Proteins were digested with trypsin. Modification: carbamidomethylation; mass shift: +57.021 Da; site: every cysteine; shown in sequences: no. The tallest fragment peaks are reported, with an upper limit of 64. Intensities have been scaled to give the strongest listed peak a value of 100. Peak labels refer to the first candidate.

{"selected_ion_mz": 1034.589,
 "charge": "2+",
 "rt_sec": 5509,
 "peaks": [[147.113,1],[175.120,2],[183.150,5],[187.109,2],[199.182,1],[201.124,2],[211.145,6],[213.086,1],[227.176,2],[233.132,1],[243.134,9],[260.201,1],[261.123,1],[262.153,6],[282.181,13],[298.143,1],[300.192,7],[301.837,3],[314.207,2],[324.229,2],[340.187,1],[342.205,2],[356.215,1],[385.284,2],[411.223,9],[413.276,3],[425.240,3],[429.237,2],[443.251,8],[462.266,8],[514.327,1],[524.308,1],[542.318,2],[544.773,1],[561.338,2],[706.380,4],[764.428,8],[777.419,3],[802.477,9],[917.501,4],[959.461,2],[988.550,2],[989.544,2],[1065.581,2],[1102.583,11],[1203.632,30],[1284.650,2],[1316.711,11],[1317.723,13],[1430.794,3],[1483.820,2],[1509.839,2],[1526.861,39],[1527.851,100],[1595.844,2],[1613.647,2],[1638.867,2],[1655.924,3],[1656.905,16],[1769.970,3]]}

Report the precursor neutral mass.
Multiplying (m/z − 1.00728) by 2 gives a neutral mass of 2067.163 Da.

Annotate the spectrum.
ion	m/z
y1	175.120
int(PI-CO)	183.150
b2	187.109
int(IL-CO)	199.182
int(SI)	201.124
int(PI)	211.145
int(IL)	227.176
int(LE)	243.134
y2	262.153
b3-H2O	282.181
b3	300.192
int(SIL)	314.207
int(PII)	324.229
int(LEP)	340.187
int(ILE)	356.215
b4	413.276
int(SILE)	443.251
y4	462.266
a5	514.327
b5-H2O	524.308
b5	542.318
y5	561.338
y7	802.477
y8	917.501
y9	988.550
y10	1102.583
y11	1203.632
y12	1316.711
y12 iso1	1317.723
y14-NH3	1509.839
y14	1526.861
y15-NH3	1638.867
y15	1655.924

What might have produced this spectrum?
VSILEPIITNADQLVTVSR (very high, 99%)